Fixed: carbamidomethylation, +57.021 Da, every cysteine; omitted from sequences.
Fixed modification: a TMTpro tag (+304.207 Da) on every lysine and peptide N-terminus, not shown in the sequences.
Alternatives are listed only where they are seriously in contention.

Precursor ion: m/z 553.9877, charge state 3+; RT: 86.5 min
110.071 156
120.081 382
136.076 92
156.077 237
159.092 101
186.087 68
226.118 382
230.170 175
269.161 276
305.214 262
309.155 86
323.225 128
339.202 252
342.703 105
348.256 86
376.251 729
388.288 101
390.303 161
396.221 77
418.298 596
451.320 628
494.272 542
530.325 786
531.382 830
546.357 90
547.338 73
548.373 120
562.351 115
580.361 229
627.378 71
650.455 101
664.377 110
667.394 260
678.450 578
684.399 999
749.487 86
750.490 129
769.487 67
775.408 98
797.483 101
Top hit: APGPGLAQGLPQLH 0.99
Modifications: only the fixed ones
Molecular formula: C69[13C]7H123N19[15N]2O20
Error: -1.0 ppm
Matched intensity: 51%
Backbone bonds with an ion: 9 of 13
Source protein: Leucine-rich repeat-containing protein 47 (Lrrc47, Q505F5)
Species: Mus musculus
Precursor neutral mass: 1658.941 Da
Fragment assignments:
- H immonium, 110.071
- y1, 156.077
- int. QG, 186.087
- int. PQ, 226.118
- y2, 269.161
- intact tag, 305.214
- int. PGPG, 309.155
- int. LPQ, 339.202
- a1, 348.256
- b1, 376.251
- int. QGLP, 396.221
- y4, 494.272
- b3, 530.325
- b4, 627.378
- y6, 664.377
- b5, 684.399
- a6, 769.487
- y7-NH3, 775.408
- b6, 797.483

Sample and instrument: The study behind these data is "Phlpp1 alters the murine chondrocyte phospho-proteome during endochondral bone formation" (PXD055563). Species of origin: Mus musculus. Sample details: material: chondrocytes; extract: total protein (unenriched); fraction: 07. Proteins were subjected to digestion with trypsin. The experiment used Orbitrap Fusion Lumos as its mass spectrometer.